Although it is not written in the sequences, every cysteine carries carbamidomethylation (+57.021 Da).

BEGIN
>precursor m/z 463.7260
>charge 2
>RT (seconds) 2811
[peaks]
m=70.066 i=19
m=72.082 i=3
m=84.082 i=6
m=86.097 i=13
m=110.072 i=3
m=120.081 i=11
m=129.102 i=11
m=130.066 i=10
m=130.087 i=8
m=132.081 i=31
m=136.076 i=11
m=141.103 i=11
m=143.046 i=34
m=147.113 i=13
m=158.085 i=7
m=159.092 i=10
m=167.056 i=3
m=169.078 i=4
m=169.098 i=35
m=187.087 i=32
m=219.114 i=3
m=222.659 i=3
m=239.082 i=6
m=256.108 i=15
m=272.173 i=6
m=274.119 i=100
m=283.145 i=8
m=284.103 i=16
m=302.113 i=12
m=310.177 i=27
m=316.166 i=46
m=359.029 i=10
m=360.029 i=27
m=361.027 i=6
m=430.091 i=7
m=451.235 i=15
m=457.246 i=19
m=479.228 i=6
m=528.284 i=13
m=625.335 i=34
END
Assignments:
P immonium 70.066
K-NH3 immonium 84.082
F immonium 120.081
y1-H2O 129.102
y1-NH3 130.087
Y immonium 136.076
int(PA-CO) 141.103
y1 147.113
W immonium 159.092
int(PA) 169.098
int(AF) 219.114
a2 274.119
b2-H2O 284.103
b2 302.113
y2 310.177
int(PAF) 316.166
y3 457.246
int(PAFY) 479.228
y4 528.284
y5 625.335
Possible sequences:
1) DWPAFYK - very high, 99%
Modifications: none
Precursor error: +4.4 ppm
Share of listed intensity explained: 63%
Bonds covered: 5 of 6
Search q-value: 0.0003
Neutral mass: 925.437 Da
Order taken from the database: D1-W2

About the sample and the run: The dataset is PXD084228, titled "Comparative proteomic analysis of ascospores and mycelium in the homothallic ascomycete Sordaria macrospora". The sample under study is from Sordaria macrospora. Sample conditions: genotype: wild type; medium: SWG medium. Digested with trypsin. Which instrument and fragmentation? Q Exactive HF and HCD.